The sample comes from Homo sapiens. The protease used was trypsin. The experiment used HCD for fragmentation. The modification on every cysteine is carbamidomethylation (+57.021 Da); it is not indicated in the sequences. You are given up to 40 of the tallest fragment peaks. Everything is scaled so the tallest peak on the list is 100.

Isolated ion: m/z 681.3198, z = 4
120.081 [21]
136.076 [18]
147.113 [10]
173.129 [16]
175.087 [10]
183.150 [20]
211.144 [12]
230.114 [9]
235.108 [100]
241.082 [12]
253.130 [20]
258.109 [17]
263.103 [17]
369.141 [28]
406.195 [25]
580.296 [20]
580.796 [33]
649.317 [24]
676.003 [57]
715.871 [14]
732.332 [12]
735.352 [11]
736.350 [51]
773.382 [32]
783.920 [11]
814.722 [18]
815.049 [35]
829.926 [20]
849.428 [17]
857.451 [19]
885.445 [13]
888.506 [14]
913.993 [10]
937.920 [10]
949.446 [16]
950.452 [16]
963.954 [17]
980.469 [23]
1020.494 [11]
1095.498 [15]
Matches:
1. DFQEYLTQQTHHVN[Deamidated]MISGSVSGDK [80%]
Observed mass: 2721.250 Da
Peak identities: y1 = 147.113, y4 = 406.195, y5^2+ = 253.130, y7 = 649.317, y8 = 736.350, y9 = 849.428, y10 = 980.469, y11 = 1095.498, y18^2+ = 963.954, y19^2+ = 1020.494, b2 = 263.103, a2 = 235.108, int TQ = 230.114, int QE = 258.109, imm(F) = 120.081, imm(Y) = 136.076